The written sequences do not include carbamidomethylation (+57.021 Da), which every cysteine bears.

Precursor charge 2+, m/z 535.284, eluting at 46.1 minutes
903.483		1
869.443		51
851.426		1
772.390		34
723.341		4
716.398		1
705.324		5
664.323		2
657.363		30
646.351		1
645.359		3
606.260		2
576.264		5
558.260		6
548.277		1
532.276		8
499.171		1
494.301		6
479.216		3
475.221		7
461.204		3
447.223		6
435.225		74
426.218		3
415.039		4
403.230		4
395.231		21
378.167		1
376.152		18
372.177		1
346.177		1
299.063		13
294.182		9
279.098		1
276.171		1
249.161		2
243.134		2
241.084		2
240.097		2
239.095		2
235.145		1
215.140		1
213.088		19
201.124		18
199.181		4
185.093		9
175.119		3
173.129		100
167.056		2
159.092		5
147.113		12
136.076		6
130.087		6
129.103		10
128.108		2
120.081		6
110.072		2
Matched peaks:
- y1, 147.113
- y2, 294.182
- y3, 395.231
- y4, 494.301
- y5, 657.363
- y6, 772.390
- y7, 869.443
- y7++, 435.225
- b2, 201.124
- b5, 576.264
- y1-H2O, 129.103
- y1-NH3, 130.087
- y2-H2O, 276.171
- y7-H2O, 851.426
- y7-H2O++, 426.218
- b5-H2O, 558.260
- a2, 173.129
- a5, 548.277
- int. PD-CO, 185.093
- int. PD, 213.088
- int. DY, 279.098
- int. PDY, 376.152
- int. DYV, 378.167
- int. PDYV, 475.221
- int. DYVT, 479.216
- int. PDYVTF, 723.341
- F immonium, 120.081
- Y immonium, 136.076
Top candidate: SLPDYVTFK - very strong
PTMs: none
Intensity explained: 84%
Bonds covered: 7 of 8
Source protein: Cyclin-dependent kinase 7 (CDK7, P50613)
Protein positions: 242-250
Organism: Homo sapiens

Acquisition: In terms of species, the sample is from Homo sapiens. Fragmentation used: HCD.